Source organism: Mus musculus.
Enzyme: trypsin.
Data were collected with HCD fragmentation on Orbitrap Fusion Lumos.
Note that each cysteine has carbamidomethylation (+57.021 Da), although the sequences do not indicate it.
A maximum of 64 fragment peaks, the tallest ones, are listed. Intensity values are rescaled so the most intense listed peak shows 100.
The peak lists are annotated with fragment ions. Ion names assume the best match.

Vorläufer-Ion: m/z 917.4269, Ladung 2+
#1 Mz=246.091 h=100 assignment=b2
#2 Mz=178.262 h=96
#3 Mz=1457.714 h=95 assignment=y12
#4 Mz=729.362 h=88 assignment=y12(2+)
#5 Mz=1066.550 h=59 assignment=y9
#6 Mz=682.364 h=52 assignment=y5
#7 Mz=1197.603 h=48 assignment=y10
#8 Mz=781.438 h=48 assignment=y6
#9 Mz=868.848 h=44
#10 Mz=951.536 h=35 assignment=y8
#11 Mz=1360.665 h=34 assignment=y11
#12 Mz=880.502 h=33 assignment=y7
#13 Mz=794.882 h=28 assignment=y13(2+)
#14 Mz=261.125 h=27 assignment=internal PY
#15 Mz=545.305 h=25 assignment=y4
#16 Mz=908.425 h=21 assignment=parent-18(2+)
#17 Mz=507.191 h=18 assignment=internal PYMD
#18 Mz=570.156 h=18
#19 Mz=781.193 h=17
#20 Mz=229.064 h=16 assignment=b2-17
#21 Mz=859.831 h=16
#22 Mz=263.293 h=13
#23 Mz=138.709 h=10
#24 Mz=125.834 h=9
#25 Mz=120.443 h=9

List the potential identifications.
MNMPYMDAVVHEIQR
Posterior probability: 0.99
Runners-up: none in contention

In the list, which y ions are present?
y4, y5, y6, y7, y8, y9, y10, y11, y12 and y13.